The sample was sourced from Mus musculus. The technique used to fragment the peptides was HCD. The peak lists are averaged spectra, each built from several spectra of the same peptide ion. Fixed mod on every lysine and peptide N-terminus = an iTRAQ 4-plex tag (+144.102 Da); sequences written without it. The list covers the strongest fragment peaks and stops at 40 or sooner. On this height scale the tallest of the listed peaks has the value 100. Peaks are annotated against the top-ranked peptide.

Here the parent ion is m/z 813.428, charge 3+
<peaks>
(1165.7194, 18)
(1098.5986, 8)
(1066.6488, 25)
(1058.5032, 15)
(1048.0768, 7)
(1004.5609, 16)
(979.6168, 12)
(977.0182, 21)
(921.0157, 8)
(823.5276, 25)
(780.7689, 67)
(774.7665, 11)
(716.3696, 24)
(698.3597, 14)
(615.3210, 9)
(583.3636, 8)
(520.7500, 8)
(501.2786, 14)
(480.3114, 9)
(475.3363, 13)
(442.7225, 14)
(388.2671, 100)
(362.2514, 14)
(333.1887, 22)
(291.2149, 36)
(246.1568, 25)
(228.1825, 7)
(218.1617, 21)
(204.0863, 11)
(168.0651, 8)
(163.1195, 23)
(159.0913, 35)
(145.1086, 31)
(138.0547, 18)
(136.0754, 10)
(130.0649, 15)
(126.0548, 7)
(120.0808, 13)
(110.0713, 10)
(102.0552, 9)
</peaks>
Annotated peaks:
mz,ion
291.2149,y1
388.2671,y2
246.1568,b1
333.1887,b2
501.2786,b4
615.3210,b6
716.3696,b7
823.5276,y6-H3PO4
979.6168,y8-H3PO4
1066.6488,y9-H3PO4
1165.7194,y10-H3PO4
583.3636,y10-H3PO4++
1004.5609,y19-H3PO4++
1048.0768,y20-H3PO4++
698.3597,b7-H2O
1058.5032,b10-H2O
977.0182,b19-H3PO4++
218.1617,a1
780.7689,parent-H3PO4+++
159.0913,Imm-W
145.1086,tag ion
Candidate sequences: {"TSPAGGTWSSVVSGVPRLS(ph)PK": "99%"}
Chemical formula: C99[13C]6H173N28[15N]2O34P | Theoretical neutral mass: 2437.2610 Da | Share of listed intensity explained: 72% | Bonds covered: 7 of 20 | From protein: Ataxin-2 (Atxn2, O70305) | Organism: Mus musculus